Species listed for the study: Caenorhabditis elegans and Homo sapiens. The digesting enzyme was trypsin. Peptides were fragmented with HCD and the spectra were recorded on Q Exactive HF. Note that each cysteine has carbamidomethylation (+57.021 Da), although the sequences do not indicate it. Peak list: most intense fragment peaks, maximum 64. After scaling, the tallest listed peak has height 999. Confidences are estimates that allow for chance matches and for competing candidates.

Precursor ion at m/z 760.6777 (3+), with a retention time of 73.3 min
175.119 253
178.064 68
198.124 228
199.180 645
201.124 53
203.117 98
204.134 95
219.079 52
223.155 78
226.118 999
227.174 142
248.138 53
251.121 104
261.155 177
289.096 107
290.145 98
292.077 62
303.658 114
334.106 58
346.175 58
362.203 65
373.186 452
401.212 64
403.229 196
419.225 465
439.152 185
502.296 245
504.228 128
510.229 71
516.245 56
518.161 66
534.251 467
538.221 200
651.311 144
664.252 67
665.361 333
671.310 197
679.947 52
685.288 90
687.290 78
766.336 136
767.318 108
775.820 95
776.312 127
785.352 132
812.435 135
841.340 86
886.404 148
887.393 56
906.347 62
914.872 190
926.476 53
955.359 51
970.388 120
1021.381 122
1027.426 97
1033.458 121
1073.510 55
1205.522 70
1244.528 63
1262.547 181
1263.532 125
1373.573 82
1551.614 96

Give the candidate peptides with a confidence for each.
IIPQFMCQGGDFTNHN[Deamidated]GTGGK
Confidence in the match: 99%
Next best: none

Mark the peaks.
198.124 int. PQ-CO, 199.180 a2, 204.134 y2, 226.118 int. PQ, 227.174 b2, 261.155 y3, 289.096 int. CQ, 292.077 int. MC, 362.203 y4, 373.186 int. PQF, 401.212 y5-H2O, 419.225 y5, 504.228 int. PQFM, 516.245 y6-H2O, 534.251 y6, 671.310 y7, 685.288 y19³⁺, 687.290 y14-NH3²⁺, 775.820 y15²⁺, 785.352 y8, 841.340 y16²⁺, 886.404 y9, 914.872 y17²⁺, 970.388 y18-NH3²⁺, 1027.426 y19²⁺, 1033.458 y10, 1205.522 y12, 1244.528 y13-H2O, 1262.547 y13, 1373.573 y14-NH3